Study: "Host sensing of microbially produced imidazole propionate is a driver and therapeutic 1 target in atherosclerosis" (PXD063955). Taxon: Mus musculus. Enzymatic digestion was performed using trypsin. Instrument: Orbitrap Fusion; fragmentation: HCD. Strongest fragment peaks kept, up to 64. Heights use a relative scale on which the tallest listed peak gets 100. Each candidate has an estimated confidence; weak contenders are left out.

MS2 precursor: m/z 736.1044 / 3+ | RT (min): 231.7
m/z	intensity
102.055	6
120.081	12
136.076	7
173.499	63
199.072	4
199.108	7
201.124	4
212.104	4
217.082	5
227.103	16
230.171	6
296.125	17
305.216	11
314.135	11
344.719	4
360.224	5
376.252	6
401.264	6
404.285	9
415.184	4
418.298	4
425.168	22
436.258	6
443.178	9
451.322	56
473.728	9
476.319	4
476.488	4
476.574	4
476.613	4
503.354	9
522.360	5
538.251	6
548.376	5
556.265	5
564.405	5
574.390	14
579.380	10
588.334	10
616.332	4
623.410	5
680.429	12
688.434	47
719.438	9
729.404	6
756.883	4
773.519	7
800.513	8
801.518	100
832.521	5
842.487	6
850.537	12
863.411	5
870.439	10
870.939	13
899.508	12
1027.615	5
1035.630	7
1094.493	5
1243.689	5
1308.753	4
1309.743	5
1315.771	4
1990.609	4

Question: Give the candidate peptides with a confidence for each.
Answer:
* [TMTpro]-VVANLPESELLGTQK[TMTpro]: 0.99

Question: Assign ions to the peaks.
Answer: 102.055: immonium E, 199.072: internal-ES-H2O, 199.108: internal-PE-CO, 217.082: internal-ES, 227.103: internal-PE, 296.125: internal-PES-H2O, 305.216: intact tag, 314.135: internal-PES, 360.224: y4-H2O++, 404.285: b1, 443.178: internal-PESE, 451.322: y1, 503.354: b2, 556.265: internal-PESEL, 574.390: b3, 579.380: y2, 680.429: y3, 688.434: b4, 719.438: y4-H2O, 773.519: a5, 801.518: b5, 832.521: y5-H2O, 850.537: y5, 1027.615: b7, 1243.689: b9

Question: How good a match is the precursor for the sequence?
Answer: The mass error is +2.2 ppm, as the calculated m/z is 736.1028.